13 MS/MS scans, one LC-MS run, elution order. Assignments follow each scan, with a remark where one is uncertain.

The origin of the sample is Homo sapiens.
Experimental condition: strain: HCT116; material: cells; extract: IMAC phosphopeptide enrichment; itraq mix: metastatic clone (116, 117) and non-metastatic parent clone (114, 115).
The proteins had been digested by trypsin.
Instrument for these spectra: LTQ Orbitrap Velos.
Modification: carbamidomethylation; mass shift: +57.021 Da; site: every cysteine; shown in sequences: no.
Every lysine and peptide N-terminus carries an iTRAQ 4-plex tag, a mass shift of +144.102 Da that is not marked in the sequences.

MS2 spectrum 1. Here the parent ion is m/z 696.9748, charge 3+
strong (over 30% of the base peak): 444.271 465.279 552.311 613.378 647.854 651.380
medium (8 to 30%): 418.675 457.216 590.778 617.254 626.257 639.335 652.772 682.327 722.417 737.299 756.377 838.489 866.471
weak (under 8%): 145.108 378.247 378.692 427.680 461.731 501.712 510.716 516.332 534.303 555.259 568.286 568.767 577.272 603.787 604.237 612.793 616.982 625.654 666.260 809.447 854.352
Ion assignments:
- 378.247: y2
- 465.279: y3
- 552.311: y4
- 651.380: y5
- 722.417: y6
- 809.447: y7
- 866.471: y8
- 534.303: y4-H2O
- 854.352: b6-H3PO4
- 427.680: b6-H3PO4++
- 145.108: whole tag
Best candidate: TSRDT(ph)S(ph)PSSGSAVSSSK
Certainty: 0.30
Close rivals: TS(ph)RDTS(ph)PSSGSAVSSSK - 0.25; T(ph)SRDTS(ph)PSSGSAVSSSK - 0.25; TS(ph)RDT(ph)SPSSGSAVSSSK - 0.05
The doubt is over which residue is modified.
Species: Homo sapiens

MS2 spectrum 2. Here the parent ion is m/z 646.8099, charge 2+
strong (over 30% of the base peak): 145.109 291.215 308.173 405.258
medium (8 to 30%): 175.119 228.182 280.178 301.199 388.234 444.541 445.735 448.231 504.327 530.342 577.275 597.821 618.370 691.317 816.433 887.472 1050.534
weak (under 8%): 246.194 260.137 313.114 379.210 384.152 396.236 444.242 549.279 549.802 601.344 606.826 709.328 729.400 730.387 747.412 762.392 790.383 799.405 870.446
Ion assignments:
- 291.215: y1
- 405.258: y2
- 504.327: y3
- 618.370: y4
- 747.412: y5
- 308.173: b1
- 379.210: b2
- 388.234: y2-NH3
- 601.344: y4-NH3
- 729.400: y5-H2O
- 730.387: y5-NH3
- 816.433: y6-H3PO4
- 887.472: y7-H3PO4
- 444.242: y7-H3PO4++
- 448.231: b3-H3PO4
- 577.275: b4-H3PO4
- 691.317: b5-H3PO4
- 790.383: b6-H3PO4
- 280.178: a1
- 597.821: precursor-H3PO4++
- 145.109: whole tag
Best candidate: YAS(ph)ENVNK
Certainty: 0.99
Precursor mass error: -0.1 ppm
Share of listed intensity explained: 78%

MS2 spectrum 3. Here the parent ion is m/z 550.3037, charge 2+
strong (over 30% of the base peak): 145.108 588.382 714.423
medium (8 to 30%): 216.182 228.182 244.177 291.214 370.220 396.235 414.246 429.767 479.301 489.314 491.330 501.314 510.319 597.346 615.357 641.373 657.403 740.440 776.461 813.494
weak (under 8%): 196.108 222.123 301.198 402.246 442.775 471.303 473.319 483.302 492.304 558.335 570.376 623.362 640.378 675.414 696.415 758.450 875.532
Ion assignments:
- 491.330: y3
- 588.382: y4
- 244.177: b1
- 473.319: y3-H2O
- 570.376: y4-H2O
- 657.403: y5-H3PO4
- 758.450: y6-H3PO4
- 414.246: b3-H3PO4
- 442.775: b6-H3PO4++
- 216.182: a1
- 501.314: precursor-H3PO4++
- 471.303: int(PTK)
- 145.108: whole tag
Best candidate: VTS(ph)PTKV
Certainty: 0.80
Close rivals: VT(ph)SPTKV - 0.15
The doubt is over which residue is modified.
Species: Homo sapiens

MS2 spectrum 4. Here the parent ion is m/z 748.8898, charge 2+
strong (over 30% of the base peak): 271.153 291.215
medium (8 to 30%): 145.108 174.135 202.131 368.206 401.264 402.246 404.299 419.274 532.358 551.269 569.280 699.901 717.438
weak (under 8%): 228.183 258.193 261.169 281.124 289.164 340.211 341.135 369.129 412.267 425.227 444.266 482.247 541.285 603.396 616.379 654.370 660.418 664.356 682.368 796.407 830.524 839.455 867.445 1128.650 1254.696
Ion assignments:
- 291.215: y1
- 419.274: y2
- 532.358: y3
- 603.396: y4
- 660.418: y5
- 717.438: y6
- 830.524: y7
- 1128.650: y11
- 202.131: b1
- 369.129: b2
- 401.264: y2-H2O
- 402.246: y2-NH3
- 271.153: b2-H3PO4
- 368.206: b3-H3PO4
- 425.227: b4-H3PO4
- 482.247: b5-H3PO4
- 569.280: b6-H3PO4
- 682.368: b7-H3PO4
- 796.407: b9-H3PO4
- 867.445: b10-H3PO4
- 174.135: a1
- 341.135: a2
- 699.901: precursor-H3PO4++
- 145.108: whole tag
Best candidate: GS(ph)PGGSLGGALQK
Certainty: 0.99
Precursor mass error: +0.7 ppm
Share of listed intensity explained: 79%
Species: Homo sapiens

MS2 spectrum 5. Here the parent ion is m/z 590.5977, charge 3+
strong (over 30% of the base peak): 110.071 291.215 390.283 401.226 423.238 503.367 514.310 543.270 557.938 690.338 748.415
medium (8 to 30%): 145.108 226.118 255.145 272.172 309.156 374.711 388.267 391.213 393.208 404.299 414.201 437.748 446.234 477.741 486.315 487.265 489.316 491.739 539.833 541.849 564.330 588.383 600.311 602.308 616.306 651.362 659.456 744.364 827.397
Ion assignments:
- 272.172: y2
- 487.265: b3
- 616.306: b4
- 744.364: b5
- 491.739: b7++
- 255.145: y2-NH3
- 543.270: y5-H3PO4
- 690.338: y6-H3PO4
- 414.201: y7-H3PO4++
- 827.397: b6-H2O
- 557.938: precursor-H3PO4+++
- 110.071: imm H
- 145.108: whole tag
Best candidate: EVNEQTHFAS(ph)MPR
Certainty: 0.99
Precursor mass error: -0.7 ppm
Share of listed intensity explained: 36%
Species: Homo sapiens

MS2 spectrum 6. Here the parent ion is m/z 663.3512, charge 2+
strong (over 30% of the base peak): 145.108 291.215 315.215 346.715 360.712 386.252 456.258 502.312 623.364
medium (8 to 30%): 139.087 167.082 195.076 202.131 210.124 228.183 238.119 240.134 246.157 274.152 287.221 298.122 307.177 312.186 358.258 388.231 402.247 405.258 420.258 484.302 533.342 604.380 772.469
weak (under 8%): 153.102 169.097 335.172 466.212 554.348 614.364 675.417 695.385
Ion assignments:
- 291.215: y1
- 420.258: y2
- 533.342: y3
- 604.380: y4
- 675.417: y5
- 772.469: y6
- 274.152: b1
- 402.247: y2-H2O
- 456.258: b3-H3PO4
- 695.385: b6-H3PO4
- 246.157: a1
- 614.364: precursor-H3PO4++
- 240.134: int(PAA)
- 145.108: whole tag
Best candidate: ELS(ph)PAALEK
Certainty: 0.99
Precursor mass error: -0.4 ppm
Share of listed intensity explained: 32%
Species: Homo sapiens

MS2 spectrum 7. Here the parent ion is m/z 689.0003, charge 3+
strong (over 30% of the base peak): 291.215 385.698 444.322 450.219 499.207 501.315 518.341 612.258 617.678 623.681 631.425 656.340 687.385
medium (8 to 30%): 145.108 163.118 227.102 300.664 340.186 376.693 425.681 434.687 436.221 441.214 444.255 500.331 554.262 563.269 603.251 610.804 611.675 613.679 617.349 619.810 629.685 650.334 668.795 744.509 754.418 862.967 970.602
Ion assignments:
- 291.215: y1
- 518.341: y3
- 631.425: y4
- 744.509: y5
- 970.602: y7
- 500.331: y3-H2O
- 501.315: y3-NH3
- 300.664: b4-H3PO4++
- 434.687: b6-H3PO4++
- 499.207: b7-H3PO4++
- 612.258: b9-H3PO4++
- 668.795: b10-H3PO4++
- 656.340: precursor-H3PO4+++
- 340.186: int(PEL)
- 145.108: whole tag
Best candidate: T(ph)ESRST(ph)EPELIQVK
Certainty: 0.40
Close rivals: TES(ph)RST(ph)EPELIQVK - 0.25; T(ph)ESRS(ph)TEPELIQVK - 0.15; TES(ph)RS(ph)TEPELIQVK - 0.10
The doubt is over which residue is modified.
Species: Homo sapiens

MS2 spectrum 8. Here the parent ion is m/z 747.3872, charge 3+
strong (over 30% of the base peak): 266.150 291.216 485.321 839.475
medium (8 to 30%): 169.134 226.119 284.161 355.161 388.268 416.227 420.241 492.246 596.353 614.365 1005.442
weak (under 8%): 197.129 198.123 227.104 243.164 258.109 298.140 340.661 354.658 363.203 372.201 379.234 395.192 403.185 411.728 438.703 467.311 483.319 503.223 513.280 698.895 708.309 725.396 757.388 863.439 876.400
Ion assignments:
- 291.216: y1
- 388.268: y2
- 485.321: y3
- 243.164: y3++
- 614.365: y4
- 839.475: y6
- 420.241: y6++
- 708.309: b5
- 876.400: b7
- 1005.442: b8
- 467.311: y3-H2O
- 596.353: y4-H2O
- 725.396: y5-NH3
- 363.203: y5-NH3++
- 411.728: y6-NH3++
- 416.227: b3-H3PO4
- 513.280: b4-H3PO4
- 169.134: int(PV-CO)
- 197.129: int(PV)
- 198.123: int(PQ-CO)
- 226.119: int(PQ)
- 227.104: int(EP)
- 258.109: int(QE)
- 266.150: int(PPA)
- 284.161: int(PVS)
- 298.140: int(PAE)
- 355.161: int(PQE)
- 395.192: int(PPAE)
- 492.246: int(PPPAE)
Best candidate: STT(ph)PPPAEPVSLPQEPPK
Certainty: 0.85
Close rivals: ST(ph)TPPPAEPVSLPQEPPK - 0.15
The doubt is over which residue is modified.
Precursor mass error: +0.7 ppm
Share of listed intensity explained: 93%
Species: Homo sapiens

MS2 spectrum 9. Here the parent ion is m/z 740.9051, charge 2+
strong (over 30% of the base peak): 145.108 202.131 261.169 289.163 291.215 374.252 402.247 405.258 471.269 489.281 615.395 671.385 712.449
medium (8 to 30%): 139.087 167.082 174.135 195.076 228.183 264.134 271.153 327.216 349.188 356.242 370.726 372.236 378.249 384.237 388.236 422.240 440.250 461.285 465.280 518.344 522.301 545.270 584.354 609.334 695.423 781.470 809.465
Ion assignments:
- 291.215: y1
- 405.258: y2
- 518.344: y3
- 615.395: y4
- 712.449: y5
- 202.131: b1
- 289.163: b2
- 402.247: b3
- 489.281: b4
- 388.236: y2-NH3
- 695.423: y5-NH3
- 781.470: y6-H3PO4
- 271.153: b2-H2O
- 384.237: b3-H2O
- 471.269: b4-H2O
- 584.354: b5-H2O
- 671.385: b6-H3PO4
- 174.135: a1
- 261.169: a2
- 374.252: a3
- 461.285: a4
- 422.240: int(PPLN)
- 145.108: whole tag
Best candidate: GSLSLS(ph)PPLNK
Certainty: 0.99
Precursor mass error: +1.0 ppm
Share of listed intensity explained: 80%
Species: Homo sapiens

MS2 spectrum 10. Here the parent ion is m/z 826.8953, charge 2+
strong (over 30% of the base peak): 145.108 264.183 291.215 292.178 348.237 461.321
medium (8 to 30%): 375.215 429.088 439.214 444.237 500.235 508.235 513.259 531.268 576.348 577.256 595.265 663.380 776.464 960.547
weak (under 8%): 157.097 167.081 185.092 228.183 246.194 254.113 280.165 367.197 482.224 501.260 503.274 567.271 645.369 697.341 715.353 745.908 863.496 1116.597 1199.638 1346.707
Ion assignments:
- 291.215: y1
- 348.237: y2
- 461.321: y3
- 576.348: y4
- 663.380: y5
- 776.464: y6
- 863.496: y7
- 960.547: y8
- 292.178: b1
- 439.214: b2
- 645.369: y5-H2O
- 1116.597: y10-H3PO4
- 375.215: b2-CH4SO
- 508.235: b3-H3PO4
- 595.265: b4-H3PO4
- 264.183: a1
- 157.097: int(SP-CO)
- 167.081: int(SP-H2O)
- 185.092: int(SP)
- 500.235: int(PSLSD)
- 145.108: whole tag
Best candidate: FM(ox)S(ph)SPSLSDLGK
Certainty: 0.60
Close rivals: FM(ox)SS(ph)PSLSDLGK - 0.40
The doubt is over which residue is modified.
Species: Homo sapiens

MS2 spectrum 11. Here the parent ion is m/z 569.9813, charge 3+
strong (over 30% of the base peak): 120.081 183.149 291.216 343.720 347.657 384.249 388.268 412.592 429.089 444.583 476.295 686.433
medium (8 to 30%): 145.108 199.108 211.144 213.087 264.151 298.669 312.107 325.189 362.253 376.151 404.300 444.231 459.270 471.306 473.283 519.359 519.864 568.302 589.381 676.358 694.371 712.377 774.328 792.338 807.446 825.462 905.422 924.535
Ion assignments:
- 291.216: y1
- 362.253: y2
- 476.295: y3
- 589.381: y4
- 686.433: y5
- 343.720: y5++
- 459.270: y3-NH3
- 712.377: b7-H3PO4
- 792.338: b7-H2O
- 825.462: b8-H3PO4
- 905.422: b8-H2O
- 924.535: b9-H3PO4
- 325.189: int(PLN)
- 145.108: whole tag
Best candidate: VPS(ph)AGSSLVPLNAK
Certainty: 0.55
Close rivals: VPSAGS(ph)SLVPLNAK - 0.35; VPSAGSS(ph)LVPLNAK - 0.05
The doubt is over which residue is modified.
Species: Homo sapiens

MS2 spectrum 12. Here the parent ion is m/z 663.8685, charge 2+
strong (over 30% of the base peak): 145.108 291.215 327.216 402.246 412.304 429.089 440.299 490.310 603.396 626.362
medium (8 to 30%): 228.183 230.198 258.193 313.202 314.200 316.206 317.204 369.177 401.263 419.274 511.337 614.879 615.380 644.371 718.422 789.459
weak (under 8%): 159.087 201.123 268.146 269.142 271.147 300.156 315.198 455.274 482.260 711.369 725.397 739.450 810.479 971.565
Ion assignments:
- 291.215: y1
- 419.274: y2
- 490.310: y3
- 603.396: y4
- 718.422: y5
- 789.459: y6
- 258.193: b1
- 401.263: y2-H2O
- 402.246: y2-NH3
- 971.565: y8-H3PO4
- 327.216: b2-H3PO4
- 440.299: b3-H3PO4
- 511.337: b4-H3PO4
- 626.362: b5-H3PO4
- 739.450: b6-H3PO4
- 810.479: b7-H3PO4
- 230.198: a1
- 614.879: precursor-H3PO4++
- 300.156: int(LAD)
- 145.108: whole tag
- 615.380: precursor-H3PO4++ iso1
Best candidate: IS(ph)LADIAQK
Certainty: 0.99
Precursor mass error: +1.9 ppm
Share of listed intensity explained: 70%
Species: Homo sapiens

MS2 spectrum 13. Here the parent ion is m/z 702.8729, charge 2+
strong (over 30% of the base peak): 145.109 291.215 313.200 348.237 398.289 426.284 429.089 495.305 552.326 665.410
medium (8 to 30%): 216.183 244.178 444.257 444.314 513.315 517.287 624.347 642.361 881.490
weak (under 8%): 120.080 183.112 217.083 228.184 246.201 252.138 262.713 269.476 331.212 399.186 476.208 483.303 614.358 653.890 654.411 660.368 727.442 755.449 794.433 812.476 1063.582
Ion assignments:
- 291.215: y1
- 348.237: y2
- 495.305: y3
- 552.326: y4
- 665.410: y5
- 881.490: y7
- 244.178: b1
- 331.212: y2-NH3
- 1063.582: y9-H3PO4
- 313.200: b2-H3PO4
- 426.284: b3-H3PO4
- 513.315: b4-H3PO4
- 642.361: b5-H3PO4
- 755.449: b6-H3PO4
- 216.183: a1
- 653.890: precursor-H3PO4++
- 217.083: int(SE)
- 120.080: imm F
- 145.109: whole tag
Best candidate: VS(ph)LSEIGFGK
Certainty: 0.99
Precursor mass error: +0.5 ppm
Share of listed intensity explained: 68%
Species: Homo sapiens